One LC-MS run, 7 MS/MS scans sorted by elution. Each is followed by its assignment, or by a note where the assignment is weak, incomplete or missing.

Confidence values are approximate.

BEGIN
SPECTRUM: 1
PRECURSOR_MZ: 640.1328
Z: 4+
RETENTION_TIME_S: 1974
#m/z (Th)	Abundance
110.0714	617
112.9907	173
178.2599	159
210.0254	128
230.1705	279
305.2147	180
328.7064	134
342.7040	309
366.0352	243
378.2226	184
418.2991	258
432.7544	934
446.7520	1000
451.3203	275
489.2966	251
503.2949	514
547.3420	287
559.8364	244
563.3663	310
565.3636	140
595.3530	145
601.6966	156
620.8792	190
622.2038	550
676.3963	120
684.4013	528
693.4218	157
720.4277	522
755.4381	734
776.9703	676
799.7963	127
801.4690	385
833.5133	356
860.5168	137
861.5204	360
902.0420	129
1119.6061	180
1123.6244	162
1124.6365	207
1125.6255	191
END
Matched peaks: immonium H (110.0714), tag ion (305.2147), b3^2 (342.7040), b4^2 (378.2226), b5^2 (446.7520), y1 (451.3203), b6^2 (503.2949), b2 (547.3420), b7^2 (559.8364), y4^2 (563.3663), y2 (565.3636), b8^2 (595.3530), y10^3 (601.6966), y5^2 (620.8792), y3-NH3 (676.3963), b3 (684.4013), y3 (693.4218), y7^2 (720.4277), b4 (755.4381), y8^2 (776.9703), y9^2 (833.5133), y10^2 (902.0420)
Candidate sequences:
1. (+304.21)-ELHAHLLAQDK(+304.21)QNK(+304.21)	98%
PTMs: a TMTpro tag on the N-terminus, a TMTpro tag on K11 and a TMTpro tag on K14
Share of listed intensity explained: 62%
Cleavages seen: 12 of 13
Order not fixed by the main ion series: E1-L2

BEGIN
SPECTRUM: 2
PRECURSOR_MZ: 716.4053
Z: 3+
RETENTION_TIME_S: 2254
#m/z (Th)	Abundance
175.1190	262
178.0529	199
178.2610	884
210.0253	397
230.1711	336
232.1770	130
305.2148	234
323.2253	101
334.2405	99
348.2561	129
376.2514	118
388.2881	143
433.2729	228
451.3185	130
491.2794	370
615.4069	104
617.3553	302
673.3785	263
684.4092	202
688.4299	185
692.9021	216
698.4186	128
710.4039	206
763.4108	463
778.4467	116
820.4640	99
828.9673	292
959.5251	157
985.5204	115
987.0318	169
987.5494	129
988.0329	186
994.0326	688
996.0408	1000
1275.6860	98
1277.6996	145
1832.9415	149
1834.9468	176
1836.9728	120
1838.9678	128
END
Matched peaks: y1 (175.1190), tag ion (305.2148), a1 (348.2561), b1 (376.2514), b2 (491.2794), int(GTK(+304.21)P) (688.4299), b8^2 (692.9021), parent-H2O^3 (710.4039), y7 (763.4108), y12^2 (778.4467), b11^2 (820.4640), y13^2 (828.9673)
Candidate sequences:
1. (+304.21)-ADTTTGTK(+304.21)PTGVFSR	90%
PTMs: a TMTpro tag on the N-terminus and a TMTpro tag on K8
Share of listed intensity explained: 28%
Cleavages seen: 6 of 14
Order not fixed by the main ion series: T4-K8, P9-G11, V12-S14

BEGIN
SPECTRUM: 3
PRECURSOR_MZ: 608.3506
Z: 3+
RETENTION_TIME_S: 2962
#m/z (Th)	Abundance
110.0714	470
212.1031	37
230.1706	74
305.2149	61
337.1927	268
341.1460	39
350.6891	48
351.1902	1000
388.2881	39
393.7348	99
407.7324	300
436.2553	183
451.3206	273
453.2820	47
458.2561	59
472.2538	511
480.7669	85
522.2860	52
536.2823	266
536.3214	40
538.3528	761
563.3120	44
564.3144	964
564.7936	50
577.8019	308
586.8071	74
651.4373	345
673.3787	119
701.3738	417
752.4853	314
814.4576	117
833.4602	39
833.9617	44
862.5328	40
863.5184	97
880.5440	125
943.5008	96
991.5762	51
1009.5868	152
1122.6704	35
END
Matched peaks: immonium H (110.0714), tag ion (305.2149), b3^2 (351.1902), b4^2 (407.7324), b1 (436.2553), y1 (451.3206), b5^2 (472.2538), b6^2 (536.2823), a2 (536.3214), y2 (538.3528), b2 (564.3144), b7-H2O^2 (577.8019), b7^2 (586.8071), y3 (651.4373), a3 (673.3787), b3 (701.3738), y4 (752.4853), b4 (814.4576), y5-H2O (862.5328), y5-NH3 (863.5184), y5 (880.5440), b5 (943.5008), y6-H2O (991.5762), y6 (1009.5868), y7 (1122.6704)
Candidate sequences:
1. (+304.21)-MQHLEQTLSK(+304.21)	99%
PTMs: a TMTpro tag on the N-terminus and a TMTpro tag on K10
Share of listed intensity explained: 87%
Cleavages seen: 9 of 9
Order not fixed by the main ion series: none

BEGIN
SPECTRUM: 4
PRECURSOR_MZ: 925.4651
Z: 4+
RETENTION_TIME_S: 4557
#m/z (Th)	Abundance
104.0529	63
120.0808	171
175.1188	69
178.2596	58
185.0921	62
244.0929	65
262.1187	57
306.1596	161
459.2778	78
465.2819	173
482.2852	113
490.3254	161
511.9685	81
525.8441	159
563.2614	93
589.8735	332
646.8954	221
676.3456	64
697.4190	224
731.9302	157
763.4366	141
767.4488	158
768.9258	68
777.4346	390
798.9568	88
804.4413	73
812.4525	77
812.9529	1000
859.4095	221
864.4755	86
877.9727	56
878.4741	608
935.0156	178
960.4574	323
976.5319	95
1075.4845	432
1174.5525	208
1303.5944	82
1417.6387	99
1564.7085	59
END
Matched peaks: immonium M (104.0529), immonium F (120.0808), y1 (175.1188), int(NE) (244.0929), int(FN) (262.1187), y2 (306.1596), b3^2 (490.3254), b4^2 (525.8441), y4 (563.2614), b5^2 (589.8735), b6^2 (646.8954), y5 (676.3456), b7^2 (697.4190), b8-NH3^2 (768.9258), b8^2 (777.4346), b9-NH3^2 (804.4413), b9^2 (812.9529), y7-H2O (859.4095), b10^2 (878.4741), b11^2 (935.0156), y8-CH4SO (960.4574), b12-H2O^2 (976.5319), y9-CH4SO (1075.4845), y10-CH4SO (1174.5525), y11-CH4SO (1303.5944), y12-CH4SO (1417.6387), y13-CH4SO (1564.7085)
Candidate sequences:
1. (+304.21)-LK(+304.21)EAQNTC(+57.02)AMLTTFNEVDM(+15.99)SNIQEMR	99%
PTMs: a TMTpro tag on the N-terminus, a TMTpro tag on K2, carbamidomethylation on C8 and oxidation on M19
Share of listed intensity explained: 81%
Cleavages seen: 13 of 25
Order not fixed by the main ion series: L1-E3, T12-N21, Q23-E24

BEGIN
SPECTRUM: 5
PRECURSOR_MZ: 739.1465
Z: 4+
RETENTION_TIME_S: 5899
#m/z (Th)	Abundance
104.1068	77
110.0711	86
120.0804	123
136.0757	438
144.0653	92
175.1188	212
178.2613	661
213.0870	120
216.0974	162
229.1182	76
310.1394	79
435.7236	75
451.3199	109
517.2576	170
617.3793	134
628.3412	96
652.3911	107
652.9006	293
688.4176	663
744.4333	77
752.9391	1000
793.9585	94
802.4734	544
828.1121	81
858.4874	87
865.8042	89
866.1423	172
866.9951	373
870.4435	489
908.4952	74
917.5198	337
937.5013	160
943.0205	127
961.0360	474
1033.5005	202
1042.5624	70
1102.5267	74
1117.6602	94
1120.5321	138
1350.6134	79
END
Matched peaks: immonium H (110.0711), immonium Y (136.0757), b1 (144.0653), y1 (175.1188), b2-H2O (213.0870), int(SQ) (216.0974), int(EV) (229.1182), b7^2 (435.7236), b8^2 (517.2576), y10^2 (617.3793), b5 (628.3412), y5 (652.3911), y11^2 (652.9006), y12^2 (688.4176), y13-NH3^2 (744.4333), y13^2 (752.9391), y14-NH3^2 (793.9585), y14^2 (802.4734), y21^3 (828.1121), y15-NH3^2 (858.4874), y22^3 (865.8042), y22^3 isotope (866.1423), y15^2 (866.9951), b7 (870.4435), y23^3 (908.4952), y16^2 (917.5198), y24^3 (937.5013), y17^2 (961.0360), b8 (1033.5005), y18^2 (1042.5624), b9-H2O (1102.5267), y9-NH3 (1117.6602), b9 (1120.5321), b11 (1350.6134)
Candidate sequences:
1. (+42.01)-TSQIRQNYSTEVEAAVNRLVNLHLR	99%
PTMs: acetylation on the N-terminus
Share of listed intensity explained: 86%
Cleavages seen: 16 of 24
Order not fixed by the main ion series: Q6-N7, V16-V20, N21-L24

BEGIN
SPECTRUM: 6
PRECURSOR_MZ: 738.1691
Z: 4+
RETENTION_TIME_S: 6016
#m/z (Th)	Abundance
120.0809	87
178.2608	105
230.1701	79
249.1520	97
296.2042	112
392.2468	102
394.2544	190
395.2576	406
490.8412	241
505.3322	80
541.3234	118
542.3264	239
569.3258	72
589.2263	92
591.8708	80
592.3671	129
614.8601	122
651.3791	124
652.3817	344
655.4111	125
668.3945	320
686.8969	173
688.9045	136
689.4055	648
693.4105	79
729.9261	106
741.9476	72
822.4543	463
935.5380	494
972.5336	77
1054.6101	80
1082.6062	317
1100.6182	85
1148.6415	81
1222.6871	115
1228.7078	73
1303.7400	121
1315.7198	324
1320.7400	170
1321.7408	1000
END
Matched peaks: immonium F (120.0809), y3^2 (490.8412), a2 (541.3234), b2 (569.3258), y5^2 (591.8708), b3 (668.3945)
Candidate sequences:
1. (+304.21)-TYVPDGFGDIVDALSDPK(+304.21)K(+304.21)	60%

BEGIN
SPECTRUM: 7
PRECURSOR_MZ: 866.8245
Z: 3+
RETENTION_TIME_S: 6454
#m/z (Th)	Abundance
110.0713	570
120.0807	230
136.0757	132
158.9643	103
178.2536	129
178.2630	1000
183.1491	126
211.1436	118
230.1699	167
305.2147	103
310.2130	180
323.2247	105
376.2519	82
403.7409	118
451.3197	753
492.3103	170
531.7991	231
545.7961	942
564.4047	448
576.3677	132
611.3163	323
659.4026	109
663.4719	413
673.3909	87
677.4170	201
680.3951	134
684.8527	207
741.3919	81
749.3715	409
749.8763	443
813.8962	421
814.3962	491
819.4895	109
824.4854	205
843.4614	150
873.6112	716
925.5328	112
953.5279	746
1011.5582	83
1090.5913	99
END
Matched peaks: immonium H (110.0713), immonium F (120.0807), int(PI-CO) (183.1491), int(PI) (211.1436), tag ion (305.2147), int(VPI) (310.2130), b1 (376.2519), y1 (451.3197), b7^2 (545.7961), y2 (564.4047), b3 (576.3677), b8^2 (611.3163), b4-H2O (659.4026), y3 (663.4719), b4 (677.4170), b9^2 (684.8527), b10^2 (749.3715), b10^2 isotope (749.8763), b11^2 (813.8962), b11^2 isotope (814.3962), b5 (824.4854), y5 (873.6112), a6 (925.5328), b6 (953.5279), b7 (1090.5913)
Candidate sequences:
1. (+304.21)-ASITFEHMFEEVPIVIK(+304.21)	99%
PTMs: a TMTpro tag on the N-terminus and a TMTpro tag on K17
Share of listed intensity explained: 75%
Cleavages seen: 14 of 16
Order not fixed by the main ion series: S2-I3, P13-I14

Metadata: The specimen is from Mus musculus. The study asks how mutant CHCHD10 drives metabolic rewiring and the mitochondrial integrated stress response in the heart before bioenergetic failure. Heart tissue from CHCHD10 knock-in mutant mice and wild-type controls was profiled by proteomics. Recorded for this sample: material: heart. Enzyme used for proteolysis: trypsin. These are HCD spectra acquired on Orbitrap Fusion Lumos.